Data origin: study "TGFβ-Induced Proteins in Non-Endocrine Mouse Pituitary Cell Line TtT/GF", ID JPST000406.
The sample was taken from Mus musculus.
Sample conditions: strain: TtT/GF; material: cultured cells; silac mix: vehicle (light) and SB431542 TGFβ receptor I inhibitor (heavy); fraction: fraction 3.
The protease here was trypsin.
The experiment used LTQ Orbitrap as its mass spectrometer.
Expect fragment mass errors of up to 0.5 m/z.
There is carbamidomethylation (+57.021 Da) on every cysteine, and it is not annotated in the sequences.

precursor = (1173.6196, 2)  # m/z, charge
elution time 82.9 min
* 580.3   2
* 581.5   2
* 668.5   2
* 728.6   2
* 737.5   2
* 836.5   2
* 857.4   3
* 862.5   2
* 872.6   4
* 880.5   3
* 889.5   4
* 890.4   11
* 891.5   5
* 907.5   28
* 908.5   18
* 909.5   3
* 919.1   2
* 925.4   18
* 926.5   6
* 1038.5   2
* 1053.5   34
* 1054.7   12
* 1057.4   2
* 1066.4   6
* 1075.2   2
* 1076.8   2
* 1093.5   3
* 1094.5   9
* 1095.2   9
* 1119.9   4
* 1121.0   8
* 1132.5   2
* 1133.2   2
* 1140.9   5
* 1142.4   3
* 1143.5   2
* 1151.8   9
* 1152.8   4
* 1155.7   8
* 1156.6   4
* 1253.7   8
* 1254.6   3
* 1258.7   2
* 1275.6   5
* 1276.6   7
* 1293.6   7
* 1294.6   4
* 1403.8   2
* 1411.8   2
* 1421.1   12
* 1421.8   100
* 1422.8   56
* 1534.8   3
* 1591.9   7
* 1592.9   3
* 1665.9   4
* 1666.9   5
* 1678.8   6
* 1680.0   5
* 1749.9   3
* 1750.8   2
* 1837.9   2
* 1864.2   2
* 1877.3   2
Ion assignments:
857.4,y7
1053.5,y9 +PV
1253.7,y11 +SL
1421.8,y13 +PA
1534.8,y14 +I
1591.9,y15 +G
1678.8,y16 +S
1749.9,y17 +A
1094.5,y22^2
925.4,b11
1093.5,b13 +PA
1293.6,b15 +SL
1403.8,y13-H2O
580.3,b7-NH3
907.5,b11-H2O
1275.6,b15-H2O
1276.6,b15-NH3
926.5,b11 isotope
1054.7,y9 isotope
1254.6,y11 isotope
1294.6,b15 isotope
1422.8,y13 isotope
1592.9,y15 isotope
1680.0,y16 isotope
1750.8,y17 isotope
Call: ASGPGLNASGIPASLPVEFTIDAR[Label:13C(6)] (prob. 99%)
Formula: C97[13C]6H166N28O34 | Precursor mass error: -3.2 ppm | Cleavages seen: 9 of 23 | Source protein: Filamin-C (Flnc, Q8VHX6) | Residues: 1545-1568 | Neutral mass: 2345.225 Da